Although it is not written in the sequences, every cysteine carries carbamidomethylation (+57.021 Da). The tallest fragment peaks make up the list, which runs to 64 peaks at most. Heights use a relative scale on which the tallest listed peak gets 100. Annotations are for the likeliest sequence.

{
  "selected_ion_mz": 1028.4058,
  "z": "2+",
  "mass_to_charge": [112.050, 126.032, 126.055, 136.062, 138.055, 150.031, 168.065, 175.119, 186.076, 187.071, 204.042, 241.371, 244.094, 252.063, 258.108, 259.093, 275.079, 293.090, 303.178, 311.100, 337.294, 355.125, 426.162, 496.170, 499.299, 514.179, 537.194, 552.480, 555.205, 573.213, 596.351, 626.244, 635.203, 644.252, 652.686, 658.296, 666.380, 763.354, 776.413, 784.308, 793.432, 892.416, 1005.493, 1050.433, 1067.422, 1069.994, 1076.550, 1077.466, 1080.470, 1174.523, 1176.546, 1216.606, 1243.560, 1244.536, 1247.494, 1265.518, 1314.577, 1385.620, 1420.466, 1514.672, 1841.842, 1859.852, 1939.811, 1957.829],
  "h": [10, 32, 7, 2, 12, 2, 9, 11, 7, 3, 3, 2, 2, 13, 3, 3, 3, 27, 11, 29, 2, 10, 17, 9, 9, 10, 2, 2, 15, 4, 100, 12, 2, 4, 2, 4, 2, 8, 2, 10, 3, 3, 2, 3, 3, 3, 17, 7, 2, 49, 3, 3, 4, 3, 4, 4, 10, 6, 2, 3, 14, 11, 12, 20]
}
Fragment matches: y1 = 175.12 | b2 = 187.07 | int. GEG = 244.09 | int. EQ = 258.11 | y2 = 303.18 | b4-H2O = 355.13 | b5-H2O = 426.16 | y4 = 499.30 | b6-H2O = 555.21 | b6 = 573.21 | y5 = 596.35 | b7-H2O = 626.24 | b7 = 644.25 | y6 = 763.35 | b9-H3PO4 = 784.31 | y7-H3PO4 = 793.43 | b12-H3PO4 = 1067.42 | y10-H3PO4 = 1076.55 | y9 = 1077.47 | y10 = 1174.52 | y12-H3PO4 = 1314.58 | y13-H3PO4 = 1385.62 | y14-H3PO4 = 1514.67
Plausible peptides:
  EGEGAEAAS[+79.9663]PGEQS[+79.9663]PPVQR: very high
Mods: phosphorylation on S9 and phosphorylation on S14
Elemental formula: C77H124N24O38P2
Calculated mass: 2054.7984 Da
Error: -0.6 ppm
Cleavages seen: 10 of 18
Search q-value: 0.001

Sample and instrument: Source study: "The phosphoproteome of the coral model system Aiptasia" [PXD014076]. The sample analysed here came from Exaiptasia diaphana. Sample details: material: whole anemones; extract: TiO2 phosphopeptide enrichment after high pH fractionation. The sample was digested using trypsin. Note that fragments of known charge are reported as if singly charged.